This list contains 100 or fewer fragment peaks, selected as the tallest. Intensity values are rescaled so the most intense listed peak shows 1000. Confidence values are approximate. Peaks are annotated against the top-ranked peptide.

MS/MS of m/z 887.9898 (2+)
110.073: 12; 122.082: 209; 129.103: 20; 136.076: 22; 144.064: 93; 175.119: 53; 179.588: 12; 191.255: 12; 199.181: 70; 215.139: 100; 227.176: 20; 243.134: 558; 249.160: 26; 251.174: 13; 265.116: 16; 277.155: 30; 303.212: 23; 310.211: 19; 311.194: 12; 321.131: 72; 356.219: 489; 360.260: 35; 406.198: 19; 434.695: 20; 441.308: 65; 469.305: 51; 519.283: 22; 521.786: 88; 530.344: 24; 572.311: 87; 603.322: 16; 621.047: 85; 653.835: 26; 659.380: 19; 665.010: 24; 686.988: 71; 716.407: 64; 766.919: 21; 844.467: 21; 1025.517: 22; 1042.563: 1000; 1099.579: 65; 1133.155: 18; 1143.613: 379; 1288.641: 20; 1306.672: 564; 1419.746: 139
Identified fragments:
136.076 imm Y
175.119 y1
199.181 internal LI-CO
215.139 a2
227.176 internal LI
243.134 b2
249.160 internal IY-CO
277.155 internal IY
303.212 y2
356.219 b3
441.308 a4
469.305 b4
519.283 internal ELIY
521.786 y9 2+
530.344 y4
572.311 y10 2+
653.835 y11 2+
659.380 y5
716.407 y6
766.919 y13 2+
844.467 y7
1025.517 y9-NH3
1042.563 y9
1099.579 b10-NH3
1143.613 y10
1288.641 y11-H2O
1306.672 y11
1419.746 y12
Proposed sequence: LELIYTPTQGEQVKR
Estimated confidence: 0.99
Modifications: none | Monoisotopic mass: 1773.9625 Da | Bonds covered: 11 of 14 | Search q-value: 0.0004 | From protein: Isocitrate dehydrogenase [NADP] (GSPATT00005218001, A0BPK2) | Protein positions: 165-179 | Organism: Paramecium tetraurelia | Stretches of unproven order: L1-E2, P7-T8, Q12-V13

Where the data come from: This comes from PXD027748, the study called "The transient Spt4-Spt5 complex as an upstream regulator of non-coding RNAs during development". The origin of the sample is Paramecium tetraurelia. The study examines the role of the Spt4-Spt5 elongation complex in germline non-coding transcription during meiosis in Paramecium tetraurelia. Cells expressing 3xFLAG-tagged Spt4mB or Spt5m, and control cells, were harvested at the start of the sexual cycle, and anti-FLAG pull-downs were analysed by mass spectrometry to identify interacting proteins. Sample details: material: whole-cell extract; time: beginning of sexual cycle (meiosis); medium: WGP medium, then starved; extract: anti-FLAG immunoprecipitate. The enzyme used for digestion was trypsin. Mass spectrometer used: Q Exactive.